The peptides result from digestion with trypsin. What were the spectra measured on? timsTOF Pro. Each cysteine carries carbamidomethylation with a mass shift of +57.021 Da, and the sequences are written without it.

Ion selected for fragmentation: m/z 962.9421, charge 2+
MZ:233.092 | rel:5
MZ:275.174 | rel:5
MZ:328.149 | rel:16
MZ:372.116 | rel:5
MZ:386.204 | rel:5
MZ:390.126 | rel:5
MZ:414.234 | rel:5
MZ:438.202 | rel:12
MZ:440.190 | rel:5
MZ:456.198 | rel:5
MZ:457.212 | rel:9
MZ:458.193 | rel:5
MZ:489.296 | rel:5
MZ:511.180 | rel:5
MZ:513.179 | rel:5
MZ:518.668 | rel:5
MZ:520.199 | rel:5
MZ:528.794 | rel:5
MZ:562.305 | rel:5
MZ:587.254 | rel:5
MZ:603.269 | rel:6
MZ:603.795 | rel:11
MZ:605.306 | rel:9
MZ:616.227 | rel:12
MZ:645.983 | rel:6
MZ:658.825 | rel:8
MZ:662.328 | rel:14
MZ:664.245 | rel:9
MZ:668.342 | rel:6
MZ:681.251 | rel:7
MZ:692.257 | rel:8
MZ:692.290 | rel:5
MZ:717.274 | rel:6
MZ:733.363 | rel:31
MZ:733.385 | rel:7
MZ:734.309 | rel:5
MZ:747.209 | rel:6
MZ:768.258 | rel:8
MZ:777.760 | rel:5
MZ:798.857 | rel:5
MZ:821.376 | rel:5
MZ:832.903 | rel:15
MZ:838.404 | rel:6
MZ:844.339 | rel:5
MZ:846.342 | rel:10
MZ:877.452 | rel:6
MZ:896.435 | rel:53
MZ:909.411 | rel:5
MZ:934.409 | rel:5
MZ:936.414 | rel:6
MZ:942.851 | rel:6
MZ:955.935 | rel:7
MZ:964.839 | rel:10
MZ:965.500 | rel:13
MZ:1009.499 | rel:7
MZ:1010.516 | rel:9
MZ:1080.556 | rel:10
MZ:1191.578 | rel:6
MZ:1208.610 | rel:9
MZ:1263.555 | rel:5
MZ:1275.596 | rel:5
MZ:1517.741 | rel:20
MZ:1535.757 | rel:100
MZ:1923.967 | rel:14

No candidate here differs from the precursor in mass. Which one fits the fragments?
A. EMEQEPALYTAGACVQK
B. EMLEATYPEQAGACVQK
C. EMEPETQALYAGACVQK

C. A count of matched b and y ions gives 8 for A, 6 for B and 14 for C.

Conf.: 99%
Annotation: 233.092 [a2] | 275.174 [y2] | 328.149 [int(PET)] | 372.116 [b3-H2O] | 390.126 [b3] | 414.234 [int(TQAL)] | 605.306 [y5] | 616.227 [b5] | 662.328 [y6] | 717.274 [b6] | 733.363 [y7] | 832.903 [y15²⁺] | 896.435 [y8] | 1009.499 [y9] | 1080.556 [y10] | 1191.578 [y11-NH3] | 1208.610 [y11] | 1263.555 [b11] | 1517.741 [y14-H2O] | 1535.757 [y14]